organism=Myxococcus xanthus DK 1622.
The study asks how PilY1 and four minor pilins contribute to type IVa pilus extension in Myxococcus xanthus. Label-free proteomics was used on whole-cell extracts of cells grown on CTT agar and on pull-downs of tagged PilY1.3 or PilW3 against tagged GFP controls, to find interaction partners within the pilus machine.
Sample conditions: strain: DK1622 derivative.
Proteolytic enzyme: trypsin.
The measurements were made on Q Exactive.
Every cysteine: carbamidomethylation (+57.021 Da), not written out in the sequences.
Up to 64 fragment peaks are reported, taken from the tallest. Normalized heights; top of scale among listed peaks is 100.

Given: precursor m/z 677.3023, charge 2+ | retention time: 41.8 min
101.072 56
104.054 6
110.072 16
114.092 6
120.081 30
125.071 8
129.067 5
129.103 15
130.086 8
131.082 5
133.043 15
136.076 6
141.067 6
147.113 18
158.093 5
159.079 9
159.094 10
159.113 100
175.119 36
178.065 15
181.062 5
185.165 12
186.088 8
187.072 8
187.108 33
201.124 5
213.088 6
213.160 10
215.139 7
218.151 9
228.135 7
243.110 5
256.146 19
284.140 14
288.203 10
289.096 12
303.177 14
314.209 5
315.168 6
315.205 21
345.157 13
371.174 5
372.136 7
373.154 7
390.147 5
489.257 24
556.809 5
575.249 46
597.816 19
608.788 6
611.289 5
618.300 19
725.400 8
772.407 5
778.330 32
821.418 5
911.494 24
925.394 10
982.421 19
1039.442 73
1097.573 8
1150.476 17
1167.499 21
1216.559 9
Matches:
#1 SVQGGFCEWQR (very strong)
Mass error: -2.3 ppm | Intensity explained: 60% | Backbone bonds with an ion: 9 of 10 | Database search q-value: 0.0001 | Protein match: diphosphomevalonate decarboxylase (mvaD, Q1D2F0) | Position in protein: 146-156
What each peak is: 101.072 -> Imm-Q; 120.081 -> Imm-F; 133.043 -> Imm-C(cam); 158.093 -> y1-17; 159.094 -> Imm-W; 159.113 -> a2; 175.119 -> y1; 186.088 -> QG internal; 187.108 -> b2; 228.135 -> VQ internal; 243.110 -> QGG internal; 303.177 -> y2; 315.168 -> b3; 489.257 -> y3; 575.249 -> y9-18^2+; 618.300 -> y4; 778.330 -> y5; 925.394 -> y6; 982.421 -> y7; 1039.442 -> y8; 1150.476 -> y9-17; 1167.499 -> y9